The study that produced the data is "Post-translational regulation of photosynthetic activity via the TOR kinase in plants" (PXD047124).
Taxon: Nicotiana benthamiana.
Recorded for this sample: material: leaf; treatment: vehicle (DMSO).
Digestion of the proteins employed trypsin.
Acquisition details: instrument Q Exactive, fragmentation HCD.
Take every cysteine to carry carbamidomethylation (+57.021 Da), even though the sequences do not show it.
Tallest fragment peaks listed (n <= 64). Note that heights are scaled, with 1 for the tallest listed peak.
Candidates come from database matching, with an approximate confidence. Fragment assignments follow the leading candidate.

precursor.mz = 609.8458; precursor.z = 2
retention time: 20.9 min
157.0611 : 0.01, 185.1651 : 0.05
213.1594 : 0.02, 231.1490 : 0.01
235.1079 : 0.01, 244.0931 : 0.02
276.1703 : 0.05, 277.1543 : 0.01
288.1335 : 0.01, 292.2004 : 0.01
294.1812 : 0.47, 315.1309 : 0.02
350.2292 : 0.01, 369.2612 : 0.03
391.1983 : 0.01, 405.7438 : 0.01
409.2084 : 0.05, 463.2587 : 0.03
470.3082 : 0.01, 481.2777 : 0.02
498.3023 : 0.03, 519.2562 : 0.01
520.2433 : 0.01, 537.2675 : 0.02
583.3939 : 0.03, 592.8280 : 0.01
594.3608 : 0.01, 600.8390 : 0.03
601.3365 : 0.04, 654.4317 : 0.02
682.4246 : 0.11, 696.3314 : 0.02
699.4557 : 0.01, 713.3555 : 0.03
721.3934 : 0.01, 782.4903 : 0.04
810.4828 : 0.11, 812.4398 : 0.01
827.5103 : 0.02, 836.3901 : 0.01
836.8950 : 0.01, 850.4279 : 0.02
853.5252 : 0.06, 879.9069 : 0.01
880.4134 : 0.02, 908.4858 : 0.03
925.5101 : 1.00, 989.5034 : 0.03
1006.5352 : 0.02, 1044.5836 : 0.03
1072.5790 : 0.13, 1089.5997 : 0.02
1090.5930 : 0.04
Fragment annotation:
- y2 +FK, 294.1812
- y3 +D, 409.2084
- y4 +Q, 537.2675
- y6 +IA, 721.3934
- y7 +E, 850.4279
- y8 +R, 1006.5352
- b2 +LV, 213.1594
- b3 +R, 369.2612
- b4 +E, 498.3023
- b6 +IA, 682.4246
- b7 +Q, 810.4828
- b7^2+, 405.7438
- b8 +D, 925.5101
- b8^2+, 463.2587
- b9 +F, 1072.5790
- y2-18, 276.1703
- y2-17, 277.1543
- y3-18, 391.1983
- y4-18, 519.2562
- y4-17, 520.2433
- y8-17, 989.5034
- b4-17, 481.2777
- b5-17, 594.3608
- b8-17, 908.4858
- a2, 185.1651
- a4, 470.3082
- a6, 654.4317
- a7, 782.4903
- a9, 1044.5836
- precursor-18^2+, 600.8390
- precursor-17^2+, 601.3365
- QD internal, 244.0931
- AQD internal, 315.1309
Assignment: LVREIAQDFK
Chance of being right: 0.99
PTMs: none; Theoretical neutral mass: 1217.6768 Da; Intensity explained: 87%; Neutral mass: 1217.677 Da